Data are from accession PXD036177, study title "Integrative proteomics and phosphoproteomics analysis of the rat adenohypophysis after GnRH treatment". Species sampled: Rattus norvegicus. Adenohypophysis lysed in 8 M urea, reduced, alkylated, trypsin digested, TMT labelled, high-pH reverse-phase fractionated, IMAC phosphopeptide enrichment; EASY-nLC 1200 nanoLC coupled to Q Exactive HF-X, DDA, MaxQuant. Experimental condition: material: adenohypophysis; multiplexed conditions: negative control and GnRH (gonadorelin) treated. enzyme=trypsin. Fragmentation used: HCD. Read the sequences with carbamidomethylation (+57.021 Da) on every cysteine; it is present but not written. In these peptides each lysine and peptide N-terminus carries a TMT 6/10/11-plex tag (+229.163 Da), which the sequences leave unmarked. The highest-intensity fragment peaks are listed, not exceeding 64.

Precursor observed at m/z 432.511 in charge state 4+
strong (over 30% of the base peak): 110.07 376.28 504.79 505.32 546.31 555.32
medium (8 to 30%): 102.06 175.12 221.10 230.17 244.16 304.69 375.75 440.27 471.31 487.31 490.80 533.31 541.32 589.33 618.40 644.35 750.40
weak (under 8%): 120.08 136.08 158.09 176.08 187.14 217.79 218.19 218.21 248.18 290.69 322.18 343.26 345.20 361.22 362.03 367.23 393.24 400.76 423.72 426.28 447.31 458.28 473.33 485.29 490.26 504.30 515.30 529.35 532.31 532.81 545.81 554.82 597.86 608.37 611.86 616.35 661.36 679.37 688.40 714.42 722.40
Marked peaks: immonium E (102.06), immonium Y (136.08), cleaved tag (230.17), y2-H2O²⁺ (244.16), b2²⁺ (375.75), y1 (376.28), b1 (393.24), b3²⁺ (440.27), y2-H2O (487.31), b4²⁺ (504.79), y2 (505.32), b5-H2O²⁺ (546.31), b5²⁺ (555.32), b6²⁺ (611.86), int. KEE (616.35), y3 (618.40)
Putative IDs:
#1 YKEETIEK, firm, 99%
Chemical formula: C70[13C]12H134N13[15N]3O23
Calculated mass: 1726.0121 Da
Matched intensity: 57%
Bond coverage: 7 of 7
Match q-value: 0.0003
Residues whose order the peaks leave open: none
Likely interfering peptide: IQHVVESVR [z=3] - y1 (175.12), y3 (361.22), b2 (471.31), y4 (490.26), y5 (589.33), b3 (608.37), y6 (688.40)